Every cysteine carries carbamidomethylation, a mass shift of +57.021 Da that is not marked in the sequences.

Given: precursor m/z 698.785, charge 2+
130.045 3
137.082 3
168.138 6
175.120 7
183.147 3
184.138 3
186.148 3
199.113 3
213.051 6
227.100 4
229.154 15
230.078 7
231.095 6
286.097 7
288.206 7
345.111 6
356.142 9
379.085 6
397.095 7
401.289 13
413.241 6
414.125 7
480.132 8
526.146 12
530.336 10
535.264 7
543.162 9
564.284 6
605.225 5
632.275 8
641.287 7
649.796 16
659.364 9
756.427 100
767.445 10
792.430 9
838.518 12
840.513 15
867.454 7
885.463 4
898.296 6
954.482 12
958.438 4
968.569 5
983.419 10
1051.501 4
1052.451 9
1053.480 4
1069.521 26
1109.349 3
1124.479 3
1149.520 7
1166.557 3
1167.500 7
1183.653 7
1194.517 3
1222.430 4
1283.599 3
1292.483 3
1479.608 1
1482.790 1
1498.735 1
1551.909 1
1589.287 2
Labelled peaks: 175.120 = y1, 213.051 = b2-NH3, 230.078 = b2, 288.206 = y2, 401.289 = y3, 414.125 = b4-H3PO4, 530.336 = y4, 535.264 = y9-H3PO4^2, 543.162 = b5-H3PO4, 632.275 = y10-H2O^2, 649.796 = precursor-H3PO4^2, 659.364 = y5, 756.427 = y6, 867.454 = y7-H2O, 885.463 = y7, 898.296 = b8-H3PO4, 954.482 = y8-H3PO4, 1052.451 = y8, 1069.521 = y9-H3PO4, 1109.349 = b9, 1124.479 = b10-H3PO4, 1167.500 = y9, 1222.430 = b10
Possible sequences:
1. DNDS[Phospho]EPEELLR (firm, 99%)
Modified residues: phosphorylation on S4
Chemical formula: C53H86N15O27P
Matched intensity: 55%
Residues whose order the peaks leave open: D1-N2

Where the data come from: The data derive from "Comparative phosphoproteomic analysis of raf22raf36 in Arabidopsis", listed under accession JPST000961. The sample was taken from Arabidopsis thaliana. Proteins were digested with trypsin. MS/MS acquired on TripleTOF 5600.